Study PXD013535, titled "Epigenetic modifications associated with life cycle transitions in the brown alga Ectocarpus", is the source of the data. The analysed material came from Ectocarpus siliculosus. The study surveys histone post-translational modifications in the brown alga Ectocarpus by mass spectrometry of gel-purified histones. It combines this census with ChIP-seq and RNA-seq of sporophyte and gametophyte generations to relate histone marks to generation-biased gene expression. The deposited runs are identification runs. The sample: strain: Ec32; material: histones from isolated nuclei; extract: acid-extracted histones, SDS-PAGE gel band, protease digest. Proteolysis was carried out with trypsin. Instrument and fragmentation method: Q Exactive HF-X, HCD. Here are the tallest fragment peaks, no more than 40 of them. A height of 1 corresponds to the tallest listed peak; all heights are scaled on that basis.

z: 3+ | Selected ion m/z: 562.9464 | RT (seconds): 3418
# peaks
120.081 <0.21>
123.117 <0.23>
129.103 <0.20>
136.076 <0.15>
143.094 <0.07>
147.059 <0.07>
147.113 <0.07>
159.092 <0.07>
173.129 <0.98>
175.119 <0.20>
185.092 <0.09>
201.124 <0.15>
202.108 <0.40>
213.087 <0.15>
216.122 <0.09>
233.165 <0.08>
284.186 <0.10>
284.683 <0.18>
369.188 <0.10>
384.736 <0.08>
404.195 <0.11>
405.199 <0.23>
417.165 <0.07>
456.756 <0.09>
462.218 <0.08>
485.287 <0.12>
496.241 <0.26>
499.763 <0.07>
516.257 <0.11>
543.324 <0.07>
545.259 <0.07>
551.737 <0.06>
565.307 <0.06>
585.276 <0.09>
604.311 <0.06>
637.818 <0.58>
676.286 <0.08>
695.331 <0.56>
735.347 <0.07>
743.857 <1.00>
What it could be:
#1 SLPDFERNYNYIR (prob. 0.99)
Molecular formula: C76H111N21O23; Monoisotopic mass: 1685.8162 Da; Error: +0.7 ppm; Share of listed intensity explained: 60%; Cleavages seen: 6 of 12; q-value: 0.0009; Protein match: YdbS-like PH domain-containing protein (Esi_0343_0032, D7FYG7); Order not shown by the fragments: S1-L2, F5-E6, R7-Y9, N10-I12
Peak labels:
m/z 120.081: immonium F
m/z 136.076: immonium Y
m/z 173.129: a2
m/z 175.119: y1
m/z 185.092: PD-CO internal
m/z 201.124: b2
m/z 213.087: PD internal
m/z 496.241: y11+++
m/z 499.763: y7++
m/z 565.307: y4
m/z 637.818: y9++
m/z 695.331: y10++
m/z 735.347: y11-NH3++
m/z 743.857: y11++